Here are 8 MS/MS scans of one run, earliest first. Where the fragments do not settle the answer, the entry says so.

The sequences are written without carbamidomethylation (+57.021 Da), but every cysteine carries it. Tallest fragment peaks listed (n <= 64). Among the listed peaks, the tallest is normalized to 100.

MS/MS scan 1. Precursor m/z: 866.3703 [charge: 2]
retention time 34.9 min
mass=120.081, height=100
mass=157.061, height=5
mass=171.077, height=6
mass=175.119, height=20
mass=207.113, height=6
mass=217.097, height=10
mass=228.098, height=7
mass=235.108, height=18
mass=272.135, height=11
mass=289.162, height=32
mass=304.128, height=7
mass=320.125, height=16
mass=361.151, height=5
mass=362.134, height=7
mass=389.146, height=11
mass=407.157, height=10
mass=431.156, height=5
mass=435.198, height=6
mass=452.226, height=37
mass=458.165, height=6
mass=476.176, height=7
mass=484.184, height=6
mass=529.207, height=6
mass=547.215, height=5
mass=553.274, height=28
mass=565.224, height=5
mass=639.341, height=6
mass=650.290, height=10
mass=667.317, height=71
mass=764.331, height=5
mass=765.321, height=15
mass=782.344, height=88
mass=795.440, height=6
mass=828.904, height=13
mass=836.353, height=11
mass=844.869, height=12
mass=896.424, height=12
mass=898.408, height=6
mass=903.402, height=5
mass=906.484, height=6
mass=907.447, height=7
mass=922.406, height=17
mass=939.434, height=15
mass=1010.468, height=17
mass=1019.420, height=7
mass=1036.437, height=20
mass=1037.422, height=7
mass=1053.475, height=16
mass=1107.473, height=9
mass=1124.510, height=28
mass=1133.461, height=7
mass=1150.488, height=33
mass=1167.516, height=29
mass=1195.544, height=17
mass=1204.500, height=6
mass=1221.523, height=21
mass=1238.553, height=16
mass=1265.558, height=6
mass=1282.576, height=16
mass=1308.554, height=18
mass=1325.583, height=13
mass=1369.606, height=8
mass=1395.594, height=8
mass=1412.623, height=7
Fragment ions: 175.12 y1, 289.16 y2, 452.23 y3, 553.27 y4, 667.32 y5, 782.34 y6, 939.43 y7, 1053.48 y8, 1167.52 y9, 1238.55 y10, 1325.58 y11, 1412.62 y12, 320.13 b3, 407.16 b4, 565.22 b6, 272.14 y2-NH3, 435.20 y3-NH3, 650.29 y5-NH3, 764.33 y6-H2O, 765.32 y6-NH3, 922.41 y7-NH3, 1036.44 y8-NH3, 1150.49 y9-NH3, 1221.52 y10-NH3, 1308.55 y11-NH3, 1395.59 y12-NH3, 389.15 b4-H2O, 476.18 b5-H2O, 547.22 b6-H2O, 207.11 int(FS-CO), 217.10 int(FS-H2O), 235.11 int(FS), 120.08 Imm-F
Candidates, best first:
  GDFSSANNR(+0.98)DNTYNR (fair, 65%)
  GDFSSANN(+0.98)RDNTYNR (speculative, 30%)

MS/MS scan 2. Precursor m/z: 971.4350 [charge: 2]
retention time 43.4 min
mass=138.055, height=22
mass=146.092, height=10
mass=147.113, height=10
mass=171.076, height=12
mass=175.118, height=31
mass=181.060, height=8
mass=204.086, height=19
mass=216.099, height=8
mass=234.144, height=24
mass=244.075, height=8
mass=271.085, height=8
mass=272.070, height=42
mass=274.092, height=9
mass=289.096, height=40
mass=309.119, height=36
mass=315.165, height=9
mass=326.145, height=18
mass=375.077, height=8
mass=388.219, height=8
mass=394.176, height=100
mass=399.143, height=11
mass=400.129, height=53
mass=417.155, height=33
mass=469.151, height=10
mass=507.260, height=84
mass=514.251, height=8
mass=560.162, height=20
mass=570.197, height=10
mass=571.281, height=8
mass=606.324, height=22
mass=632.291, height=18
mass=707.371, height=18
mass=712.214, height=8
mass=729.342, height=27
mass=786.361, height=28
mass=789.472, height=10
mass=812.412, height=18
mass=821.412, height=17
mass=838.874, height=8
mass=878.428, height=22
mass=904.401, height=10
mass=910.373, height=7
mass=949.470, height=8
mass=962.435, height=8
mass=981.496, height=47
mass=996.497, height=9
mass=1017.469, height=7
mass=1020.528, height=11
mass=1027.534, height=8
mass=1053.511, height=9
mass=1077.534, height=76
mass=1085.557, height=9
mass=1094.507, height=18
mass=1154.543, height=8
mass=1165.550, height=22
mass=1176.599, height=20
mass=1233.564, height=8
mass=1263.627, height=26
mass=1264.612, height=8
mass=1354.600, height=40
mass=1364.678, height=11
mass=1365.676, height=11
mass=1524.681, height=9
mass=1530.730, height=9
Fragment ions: 147.11 y1, 234.14 y2, 394.18 y3, 507.26 y4, 606.32 y5, 707.37 y6, 821.41 y7, 949.47 y8, 1020.53 y9, 1077.53 y10, 1176.60 y11, 1263.63 y12, 1364.68 y13, 289.10 b2, 417.16 b3, 271.09 b2-H2O, 272.07 b2-NH3, 399.14 b3-H2O, 400.13 b3-NH3, 560.16 b4-NH3, 962.44 precursor-NH3^2, 216.10 int(NT), 315.17 int(NTV), 1365.68 y13 13C
Candidates, best first:
  QCQCTSVGAQNTVICSK at M+1 (good, 90%)

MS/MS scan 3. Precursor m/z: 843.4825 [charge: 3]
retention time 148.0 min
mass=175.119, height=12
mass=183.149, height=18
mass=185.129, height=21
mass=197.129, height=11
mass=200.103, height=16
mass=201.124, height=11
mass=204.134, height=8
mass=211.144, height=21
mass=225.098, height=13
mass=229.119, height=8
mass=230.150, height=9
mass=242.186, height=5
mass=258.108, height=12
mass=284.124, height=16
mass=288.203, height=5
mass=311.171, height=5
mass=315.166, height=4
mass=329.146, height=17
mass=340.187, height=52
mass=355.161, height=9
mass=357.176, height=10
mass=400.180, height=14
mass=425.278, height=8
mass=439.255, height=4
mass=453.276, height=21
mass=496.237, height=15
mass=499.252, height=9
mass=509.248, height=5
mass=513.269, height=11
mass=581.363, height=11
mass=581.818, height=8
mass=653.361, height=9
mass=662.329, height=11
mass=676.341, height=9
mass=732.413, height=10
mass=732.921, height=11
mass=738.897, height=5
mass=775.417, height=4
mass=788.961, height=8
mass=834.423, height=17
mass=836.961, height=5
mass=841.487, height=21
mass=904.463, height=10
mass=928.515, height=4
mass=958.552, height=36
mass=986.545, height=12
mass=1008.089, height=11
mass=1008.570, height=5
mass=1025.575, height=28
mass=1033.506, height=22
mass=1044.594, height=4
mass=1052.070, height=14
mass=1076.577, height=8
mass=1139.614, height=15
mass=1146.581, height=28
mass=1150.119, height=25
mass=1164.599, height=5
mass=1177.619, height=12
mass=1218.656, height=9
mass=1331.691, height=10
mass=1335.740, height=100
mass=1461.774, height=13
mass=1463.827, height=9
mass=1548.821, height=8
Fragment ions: 175.12 y1, 841.49 y7, 928.52 y8, 1025.58 y9, 1139.61 y10, 1335.74 y12, 1463.83 y13, 732.41 y13^2, 788.96 y14^2, 958.55 y17^2, 1008.09 y18^2, 185.13 b2, 513.27 b5, 496.24 b5-NH3, 311.17 int(PVN), 329.15 int(AQE), 340.19 int(PIE), 357.18 int(QEV), 400.18 int(AAQE), 439.26 int(EVPI), 581.36 int(PIEIK)
Candidates, best first:
  IAAQEVPIEIKPVNPSPLSQLQR at M+1 (good, 90%)

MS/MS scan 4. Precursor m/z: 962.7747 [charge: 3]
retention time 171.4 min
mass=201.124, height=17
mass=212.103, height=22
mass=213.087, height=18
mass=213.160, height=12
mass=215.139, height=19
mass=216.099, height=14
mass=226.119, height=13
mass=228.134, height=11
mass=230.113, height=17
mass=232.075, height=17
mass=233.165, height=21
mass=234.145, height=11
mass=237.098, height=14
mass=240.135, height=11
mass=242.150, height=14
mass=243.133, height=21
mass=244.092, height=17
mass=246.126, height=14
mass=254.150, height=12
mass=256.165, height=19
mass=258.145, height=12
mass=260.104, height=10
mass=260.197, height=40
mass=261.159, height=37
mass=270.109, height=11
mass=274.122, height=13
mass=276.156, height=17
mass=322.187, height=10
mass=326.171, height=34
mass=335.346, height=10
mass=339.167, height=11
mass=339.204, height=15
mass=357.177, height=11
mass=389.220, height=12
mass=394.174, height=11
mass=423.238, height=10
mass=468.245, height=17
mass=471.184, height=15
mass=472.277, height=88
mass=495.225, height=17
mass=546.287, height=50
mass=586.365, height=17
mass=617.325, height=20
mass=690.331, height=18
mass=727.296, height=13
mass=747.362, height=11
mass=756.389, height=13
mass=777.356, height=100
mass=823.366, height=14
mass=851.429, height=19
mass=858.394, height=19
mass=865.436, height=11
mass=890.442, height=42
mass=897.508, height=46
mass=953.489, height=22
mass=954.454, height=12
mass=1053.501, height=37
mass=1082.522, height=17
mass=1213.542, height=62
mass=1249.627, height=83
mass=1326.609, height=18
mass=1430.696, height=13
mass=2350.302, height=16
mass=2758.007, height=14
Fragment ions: 276.16 y2, 546.29 y5, 617.33 y6, 777.36 y7, 890.44 y8, 1053.50 y9, 1213.54 y10, 1326.61 y11, 243.13 b2, 357.18 b3, 858.39 b8, 258.15 y2-H2O, 339.17 b3-H2O, 727.30 b7-H2O, 954.45 b9-NH3, 215.14 a2
Candidates, best first:
  LENEGDSLLQTQACLCYICAGNVEK at M+1 (fair, 75%)
  LENEGDSLLQTQ(+0.98)ACLCYICAGNVEK (speculative, 10%)
  LENEGDSLLQ(+0.98)TQACLCYICAGNVEK (speculative, 5%)

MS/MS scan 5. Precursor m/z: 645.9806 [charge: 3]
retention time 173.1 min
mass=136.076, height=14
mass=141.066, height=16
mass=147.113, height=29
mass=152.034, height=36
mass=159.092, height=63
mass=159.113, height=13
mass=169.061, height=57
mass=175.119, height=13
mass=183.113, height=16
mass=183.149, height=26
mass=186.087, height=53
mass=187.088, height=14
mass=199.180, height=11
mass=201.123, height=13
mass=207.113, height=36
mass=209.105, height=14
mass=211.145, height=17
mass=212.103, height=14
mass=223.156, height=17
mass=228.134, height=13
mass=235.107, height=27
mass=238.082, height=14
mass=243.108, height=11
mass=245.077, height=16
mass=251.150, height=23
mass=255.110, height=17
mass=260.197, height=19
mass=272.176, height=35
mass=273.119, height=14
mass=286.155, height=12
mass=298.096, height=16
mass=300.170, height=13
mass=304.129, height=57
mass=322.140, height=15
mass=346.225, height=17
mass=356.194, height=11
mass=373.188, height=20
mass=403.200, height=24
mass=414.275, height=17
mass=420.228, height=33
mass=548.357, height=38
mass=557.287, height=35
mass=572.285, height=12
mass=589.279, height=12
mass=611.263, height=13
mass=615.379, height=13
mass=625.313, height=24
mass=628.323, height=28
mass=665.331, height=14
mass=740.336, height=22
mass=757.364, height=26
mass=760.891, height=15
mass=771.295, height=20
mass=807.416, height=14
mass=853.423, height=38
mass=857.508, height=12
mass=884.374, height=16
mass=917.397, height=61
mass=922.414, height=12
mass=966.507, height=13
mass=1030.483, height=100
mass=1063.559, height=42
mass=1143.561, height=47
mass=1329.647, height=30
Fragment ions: 147.11 y1, 260.20 y2, 420.23 y3, 557.29 y4, 628.32 y5, 757.36 y6, 917.40 y7, 1030.48 y8, 1143.56 y9, 572.29 y9^2, 1329.65 y10, 665.33 y10^2, 186.09 b2, 273.12 b3, 403.20 y3-NH3, 740.34 y6-NH3, 169.06 b2-NH3, 255.11 b3-H2O, 207.11 int(SF-CO), 209.11 int(AH), 235.11 int(SF), 272.18 int(WI-CO), 286.16 int(VW), 298.10 int(HC), 300.17 int(WI), 304.13 int(SFS-H2O), 322.14 int(SFS), 373.19 int(SVW), 159.09 Imm-W
Candidates, best first:
  GQSFSVWILCEAHCLK at M+1 (good, 90%)

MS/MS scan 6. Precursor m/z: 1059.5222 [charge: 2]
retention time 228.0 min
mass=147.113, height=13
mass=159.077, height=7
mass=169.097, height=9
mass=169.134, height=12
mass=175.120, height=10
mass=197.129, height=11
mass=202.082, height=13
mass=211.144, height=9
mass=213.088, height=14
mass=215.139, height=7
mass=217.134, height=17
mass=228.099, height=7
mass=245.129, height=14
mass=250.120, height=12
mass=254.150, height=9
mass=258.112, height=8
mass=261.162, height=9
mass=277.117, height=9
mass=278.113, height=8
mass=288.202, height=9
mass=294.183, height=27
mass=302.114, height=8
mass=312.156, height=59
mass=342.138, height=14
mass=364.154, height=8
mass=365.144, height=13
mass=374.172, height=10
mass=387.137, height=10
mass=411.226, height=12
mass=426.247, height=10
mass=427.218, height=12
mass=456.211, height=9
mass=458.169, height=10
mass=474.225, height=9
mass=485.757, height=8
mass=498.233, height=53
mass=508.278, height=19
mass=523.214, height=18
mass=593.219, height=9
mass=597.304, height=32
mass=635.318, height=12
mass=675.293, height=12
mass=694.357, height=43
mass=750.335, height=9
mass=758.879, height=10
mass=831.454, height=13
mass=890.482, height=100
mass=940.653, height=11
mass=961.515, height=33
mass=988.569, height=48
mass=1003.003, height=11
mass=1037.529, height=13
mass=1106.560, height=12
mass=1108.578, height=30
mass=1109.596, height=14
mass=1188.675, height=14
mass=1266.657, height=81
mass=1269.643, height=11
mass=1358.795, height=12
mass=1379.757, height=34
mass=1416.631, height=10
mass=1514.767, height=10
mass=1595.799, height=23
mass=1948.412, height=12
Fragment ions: 147.11 y1, 294.18 y2, 508.28 y4, 694.36 y5, 890.48 y7, 961.52 y8, 1108.58 y9, 1266.66 y11, 1379.76 y12, 159.08 b2, 523.21 b5, 228.10 b3-H2O, 342.14 b4-H2O, 593.22 b6-NH3, 498.23 int(PVWD), 597.30 int(PVWDV)
Candidates, best first:
  SASNYSQLGTFAPVWDVFK at M+1 (good, 85%)
  another sequence or form (speculative, 15%)

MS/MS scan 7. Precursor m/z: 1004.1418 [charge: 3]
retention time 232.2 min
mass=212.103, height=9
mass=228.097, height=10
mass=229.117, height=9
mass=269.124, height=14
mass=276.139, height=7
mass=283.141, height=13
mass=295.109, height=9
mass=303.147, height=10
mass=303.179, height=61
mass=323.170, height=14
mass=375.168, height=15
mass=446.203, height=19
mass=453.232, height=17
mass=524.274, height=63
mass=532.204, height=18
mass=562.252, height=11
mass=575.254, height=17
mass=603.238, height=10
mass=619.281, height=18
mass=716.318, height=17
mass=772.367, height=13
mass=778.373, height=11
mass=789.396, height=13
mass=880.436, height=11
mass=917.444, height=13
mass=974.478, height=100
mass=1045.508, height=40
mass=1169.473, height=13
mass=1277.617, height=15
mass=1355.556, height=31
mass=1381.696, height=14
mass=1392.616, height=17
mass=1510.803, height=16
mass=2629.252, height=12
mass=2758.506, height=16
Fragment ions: 303.18 y2, 619.28 y5, 917.44 y8, 974.48 y9, 1045.51 y10, 1392.62 y13, 295.11 b2, 789.40 b7, 772.37 b7-NH3, 212.10 int(NP), 229.12 int(DI), 283.14 int(NPA), 532.20 int(PDGFD)
Candidates, best first:
  YMNPAIVAPDGFDIIDMTAGGQINSDQR at M+1 (good, 90%)

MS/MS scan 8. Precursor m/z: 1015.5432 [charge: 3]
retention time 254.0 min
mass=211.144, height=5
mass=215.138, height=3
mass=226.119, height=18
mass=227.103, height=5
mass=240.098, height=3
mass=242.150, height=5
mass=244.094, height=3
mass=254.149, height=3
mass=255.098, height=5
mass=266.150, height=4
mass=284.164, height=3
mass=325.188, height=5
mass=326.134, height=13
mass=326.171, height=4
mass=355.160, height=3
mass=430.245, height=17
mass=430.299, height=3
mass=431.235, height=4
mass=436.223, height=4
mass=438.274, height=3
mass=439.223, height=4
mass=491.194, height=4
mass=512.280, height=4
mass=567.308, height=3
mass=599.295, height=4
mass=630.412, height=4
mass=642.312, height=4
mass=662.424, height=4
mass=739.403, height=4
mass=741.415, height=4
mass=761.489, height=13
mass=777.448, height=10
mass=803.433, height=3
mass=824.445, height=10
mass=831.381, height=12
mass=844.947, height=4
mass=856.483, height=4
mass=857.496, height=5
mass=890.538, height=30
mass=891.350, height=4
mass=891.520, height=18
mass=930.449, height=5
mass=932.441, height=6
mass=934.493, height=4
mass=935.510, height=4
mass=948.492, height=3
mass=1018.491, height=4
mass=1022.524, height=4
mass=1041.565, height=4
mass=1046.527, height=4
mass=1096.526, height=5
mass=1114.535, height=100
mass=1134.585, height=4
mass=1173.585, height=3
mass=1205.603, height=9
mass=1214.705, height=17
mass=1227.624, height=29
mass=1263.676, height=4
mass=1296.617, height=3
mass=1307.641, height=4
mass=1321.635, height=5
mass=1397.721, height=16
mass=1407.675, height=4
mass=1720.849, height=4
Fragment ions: 436.22 y3, 599.30 y4, 831.38 y6, 930.45 y7, 1114.54 y9, 1227.62 y10, 1397.72 y12, 211.14 b2, 662.42 b6, 761.49 b7, 890.54 b8, 1214.71 b11, 1096.53 y9-H2O, 226.12 int(PQ), 227.10 int(EP), 242.15 int(QL), 325.19 int(PQV), 326.17 int(VEP), 355.16 int(EPQ), 438.27 int(PQLV)
Candidates, best first:
  LPLPQLVEPQVSTNMGILPSVTMYNFR (good, 90%)

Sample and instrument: Taxonomy: Homo sapiens. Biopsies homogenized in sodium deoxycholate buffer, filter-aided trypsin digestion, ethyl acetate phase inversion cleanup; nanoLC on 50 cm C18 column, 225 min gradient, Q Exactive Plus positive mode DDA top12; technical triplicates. The sample: material: colon mucosa biopsy; clinical group: rheumatoid arthritis, gastrointestinal healthy; method: label-free LC-MS/MS, Q Exactive Plus, positive DDA. Enzyme used for proteolysis: trypsin. Fragmentation: HCD.